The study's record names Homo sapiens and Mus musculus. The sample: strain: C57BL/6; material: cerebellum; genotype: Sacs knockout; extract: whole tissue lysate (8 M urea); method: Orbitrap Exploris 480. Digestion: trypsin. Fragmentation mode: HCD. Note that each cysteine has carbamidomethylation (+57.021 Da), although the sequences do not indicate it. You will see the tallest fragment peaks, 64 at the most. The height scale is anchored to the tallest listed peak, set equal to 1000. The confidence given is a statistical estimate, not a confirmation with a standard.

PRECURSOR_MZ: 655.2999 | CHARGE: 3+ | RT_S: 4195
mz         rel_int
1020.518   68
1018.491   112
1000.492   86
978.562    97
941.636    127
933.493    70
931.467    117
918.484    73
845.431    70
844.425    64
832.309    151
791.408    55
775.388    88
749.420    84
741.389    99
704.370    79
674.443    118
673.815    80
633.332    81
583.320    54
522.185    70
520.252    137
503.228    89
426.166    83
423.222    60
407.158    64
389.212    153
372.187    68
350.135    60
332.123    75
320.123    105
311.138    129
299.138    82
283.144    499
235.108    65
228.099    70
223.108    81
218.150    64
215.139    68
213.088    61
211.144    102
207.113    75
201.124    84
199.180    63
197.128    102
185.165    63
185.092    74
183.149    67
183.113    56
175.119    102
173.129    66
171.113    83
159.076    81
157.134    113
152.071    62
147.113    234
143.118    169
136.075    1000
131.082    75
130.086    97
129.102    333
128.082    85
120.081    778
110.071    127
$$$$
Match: no peptide assigned